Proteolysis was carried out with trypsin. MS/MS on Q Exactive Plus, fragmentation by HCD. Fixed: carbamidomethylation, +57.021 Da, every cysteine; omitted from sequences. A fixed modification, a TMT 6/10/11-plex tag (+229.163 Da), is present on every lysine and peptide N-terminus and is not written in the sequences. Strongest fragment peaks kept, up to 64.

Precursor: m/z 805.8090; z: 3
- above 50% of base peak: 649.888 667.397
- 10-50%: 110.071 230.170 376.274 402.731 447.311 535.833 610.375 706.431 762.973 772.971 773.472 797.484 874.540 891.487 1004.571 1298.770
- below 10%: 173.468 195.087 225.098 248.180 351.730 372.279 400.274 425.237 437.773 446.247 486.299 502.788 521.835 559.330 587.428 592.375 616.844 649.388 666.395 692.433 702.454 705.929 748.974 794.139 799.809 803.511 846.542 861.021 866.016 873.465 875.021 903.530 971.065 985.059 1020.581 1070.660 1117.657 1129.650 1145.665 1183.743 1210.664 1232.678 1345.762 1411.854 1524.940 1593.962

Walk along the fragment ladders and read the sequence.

A precursor at m/z 805.8090 with charge 3+ means a neutral mass of 2414.405 Da.

Beginning at water plus a proton (19.018), read the y ions from the C-terminus:
y1 376.274: +357.256 = K(+229.16)
y2 447.311: +71.037 = A
y3 610.375: +163.064 = Y
y4 667.397: +57.022 = G
y6 891.487: +224.090 = a gap consistent with H + S
y7 1004.571: +113.084 = L/I
y8 1117.657: +113.086 = L/I
y9 1232.678: +115.021 = D
y10 1345.762: +113.084 = L/I
Interval from the last y ion to the full peptide (MH+): 1069.65 = an unassigned stretch

The b ladder begins at 1.007 (a proton) and is read from the N-terminus:
b1 587.428: +586.421 = K(+229.16) with the terminal +229.16
b2 702.454: +115.026 = D
b4 874.540: +172.086 = a gap consistent with A + T
b6 1070.660: +196.120 = a gap consistent with P + V
b7 1183.743: +113.083 = L/I
b8 1298.770: +115.027 = D
b9 1411.854: +113.084 = L/I
b10 1524.940: +113.086 = L/I

What the steps support is KD[172.086 Da][196.120 Da]LDLL[224.090 Da]GYAK; they leave the rest open. Mass does not tell L from I, so L stands for either.

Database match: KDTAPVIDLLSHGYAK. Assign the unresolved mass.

TA weighs 172.085, for the gap of 172.086.
PV weighs 196.121, for the gap of 196.120.
SH weighs 224.091, for the gap of 224.090.
Whole peptide: calculated 2414.414 Da, measured 2414.405.

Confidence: high
Peak identities: y1 (376.274), y2 (447.311), y3 (610.375), y4 (667.397), y5^2 (402.731), y6 (891.487), y6^2 (446.247), y7 (1004.571), y7^2 (502.788), y8 (1117.657), y8^2 (559.330), y9 (1232.678), y9^2 (616.844), y10 (1345.762), b1 (587.428), b2 (702.454), b2^2 (351.730), b4 (874.540), b4^2 (437.773), b5^2 (486.299), b6 (1070.660), b6^2 (535.833), b7 (1183.743), b7^2 (592.375), b8 (1298.770), b8^2 (649.888), b9 (1411.854), b9^2 (706.431), b10 (1524.940), b10^2 (762.973), b12^2 (875.021), b13^2 (903.530), b14^2 (985.059), b15^2 (1020.581), y4-H2O (649.388), b11-H2O (1593.962), b11-H2O^2 (797.484), b12-H2O^2 (866.016), a4 (846.542), p-H2O^3 (799.809), HG internal (195.087), SH internal (225.098), PVID internal (425.237), imm H (110.071), tag ion (230.170)